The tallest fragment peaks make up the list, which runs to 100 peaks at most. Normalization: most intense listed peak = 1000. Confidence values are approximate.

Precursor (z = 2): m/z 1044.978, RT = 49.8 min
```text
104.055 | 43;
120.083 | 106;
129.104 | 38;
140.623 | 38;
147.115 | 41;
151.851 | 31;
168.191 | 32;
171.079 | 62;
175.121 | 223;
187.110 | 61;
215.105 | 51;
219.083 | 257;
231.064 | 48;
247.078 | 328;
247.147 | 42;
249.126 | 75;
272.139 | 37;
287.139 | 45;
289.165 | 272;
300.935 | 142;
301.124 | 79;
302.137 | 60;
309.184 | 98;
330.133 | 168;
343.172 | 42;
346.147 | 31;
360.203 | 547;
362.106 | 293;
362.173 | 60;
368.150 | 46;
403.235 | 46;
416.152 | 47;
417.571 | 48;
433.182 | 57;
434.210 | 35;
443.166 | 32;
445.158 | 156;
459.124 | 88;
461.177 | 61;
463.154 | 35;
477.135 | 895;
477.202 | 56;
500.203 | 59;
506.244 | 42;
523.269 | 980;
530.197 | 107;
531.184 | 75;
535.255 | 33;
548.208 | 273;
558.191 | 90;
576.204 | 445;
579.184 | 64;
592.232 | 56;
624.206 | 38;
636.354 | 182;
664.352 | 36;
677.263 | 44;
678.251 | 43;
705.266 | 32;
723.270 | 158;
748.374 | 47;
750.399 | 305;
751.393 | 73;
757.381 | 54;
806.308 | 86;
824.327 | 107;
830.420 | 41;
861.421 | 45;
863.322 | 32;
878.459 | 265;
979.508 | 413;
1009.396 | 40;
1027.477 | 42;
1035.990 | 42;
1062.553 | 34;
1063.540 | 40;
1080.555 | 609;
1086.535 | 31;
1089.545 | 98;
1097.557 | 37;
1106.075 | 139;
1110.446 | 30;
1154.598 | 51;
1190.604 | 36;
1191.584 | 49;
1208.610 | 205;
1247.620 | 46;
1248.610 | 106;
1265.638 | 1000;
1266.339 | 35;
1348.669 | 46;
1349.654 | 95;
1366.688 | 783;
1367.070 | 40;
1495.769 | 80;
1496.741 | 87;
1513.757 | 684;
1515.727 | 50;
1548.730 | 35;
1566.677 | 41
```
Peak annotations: y1 (175.121); y2 (289.165); y3 (360.203); y4 (523.269); y5 (636.354); y6 (750.399); y7 (878.459); y8 (979.508); y9 (1080.555); y10 (1208.610); y11 (1265.638); y12 (1366.688); y13 (1513.757); y13(2+) (757.381); b2 (247.078); b3 (362.106); b4 (477.135); b5 (576.204); b6 (723.270); b7 (824.327); b9 (1009.396); b10 (1110.446); y2-NH3 (272.139); y3-NH3 (343.172); y4-NH3 (506.244); y9-H2O (1062.553); y10-H2O (1190.604); y10-NH3 (1191.584); y11-H2O (1247.620); y11-NH3 (1248.610); y12-H2O (1348.669); y12-NH3 (1349.654); y13-NH3 (1496.741); y13-H2O(2+) (748.374); b4-H2O (459.124); b5-H2O (558.191); b6-H2O (705.266); b7-H2O (806.308); a2 (219.083); a5 (548.208); int. DV-CO (187.110); int. DV (215.105); int. DD (231.064); int. VF (247.147); int. FT (249.126); int. TGQ (287.139); int. DDV (330.133); int. DVF (362.173); int. FTGQ (434.210); int. MDDV (461.177); int. DDVF (477.202); immonium M (104.055); immonium F (120.083)
Likeliest peptide: DMDDVFTGQTTQNIYANR, probability 99%
Theoretical neutral mass: 2087.9218 Da | Intensity explained: 81% | Bonds covered: 16 of 17 | Neutral mass: 2087.941 Da | Residues whose order the peaks leave open: D1-M2

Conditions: Conditions of this sample: material: bacterial cells; medium: meat simulation medium; time: exponential growth phase. Protease used: trypsin. MS2 spectra: HCD, acquired on Q Exactive HF-X.